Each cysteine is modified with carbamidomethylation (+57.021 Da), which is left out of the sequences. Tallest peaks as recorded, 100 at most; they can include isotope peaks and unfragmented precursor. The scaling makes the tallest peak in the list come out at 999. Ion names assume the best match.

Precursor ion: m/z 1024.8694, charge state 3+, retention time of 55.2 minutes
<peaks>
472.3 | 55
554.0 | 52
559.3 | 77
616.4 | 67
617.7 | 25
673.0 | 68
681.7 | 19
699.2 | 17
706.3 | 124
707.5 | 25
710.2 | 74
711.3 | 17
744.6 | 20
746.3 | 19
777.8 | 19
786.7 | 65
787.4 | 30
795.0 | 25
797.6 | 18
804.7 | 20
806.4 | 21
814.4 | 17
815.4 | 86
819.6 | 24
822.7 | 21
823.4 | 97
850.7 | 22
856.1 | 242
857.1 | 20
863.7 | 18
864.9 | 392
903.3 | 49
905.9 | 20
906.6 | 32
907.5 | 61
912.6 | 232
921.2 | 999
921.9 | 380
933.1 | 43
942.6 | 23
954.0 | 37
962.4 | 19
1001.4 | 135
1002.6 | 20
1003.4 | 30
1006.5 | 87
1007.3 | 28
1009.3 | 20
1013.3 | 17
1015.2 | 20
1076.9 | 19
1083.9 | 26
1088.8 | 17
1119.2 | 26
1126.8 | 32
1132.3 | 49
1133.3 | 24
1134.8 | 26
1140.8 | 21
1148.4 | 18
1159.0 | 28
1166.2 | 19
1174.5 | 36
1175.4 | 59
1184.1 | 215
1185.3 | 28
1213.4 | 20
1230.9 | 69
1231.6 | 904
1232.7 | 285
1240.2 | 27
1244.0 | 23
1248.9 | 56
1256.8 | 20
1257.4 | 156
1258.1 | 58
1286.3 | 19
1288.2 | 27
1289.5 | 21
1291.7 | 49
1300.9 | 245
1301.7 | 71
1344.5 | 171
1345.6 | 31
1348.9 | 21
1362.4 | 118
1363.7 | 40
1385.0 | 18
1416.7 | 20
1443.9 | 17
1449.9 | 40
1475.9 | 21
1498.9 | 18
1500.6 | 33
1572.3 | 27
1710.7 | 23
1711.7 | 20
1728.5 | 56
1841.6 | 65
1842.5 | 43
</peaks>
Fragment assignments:
472.3,y4
559.3,y5
706.3,y6
1231.6,y11
1500.6,y14
856.1,y16++
1362.4,b13
786.7,b15++
815.4,b16++
864.9,b17++
1083.9,b21++
1184.1,b23++
1257.4,b24++
1300.9,b25++
1003.4,y9-H2O
903.3,b9-NH3
1001.4,b10-H2O
912.6,b18-H2O++ or y17-H2O++
921.2,b18++ or y17++
1344.5,y12 or b13-H2O
1232.7,y11 iso1
Leading candidate: GFATGDENKVPDMPIGVIPIDSIFSPVTR, probability 99%
Chemical formula: C138H218N34O43S | Theoretical neutral mass: 3071.5638 Da | Protein's organism: Akkermansia muciniphila | Neutral mass: 3071.586 Da

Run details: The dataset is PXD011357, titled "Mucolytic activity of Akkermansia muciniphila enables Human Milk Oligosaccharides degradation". Material from Akkermansia muciniphila ATCC BAA-835 was analysed. Digestion was done with trypsin. The spectra come from LTQ Orbitrap, and fragmentation was by CID. Fragment tolerance: 0.5 m/z.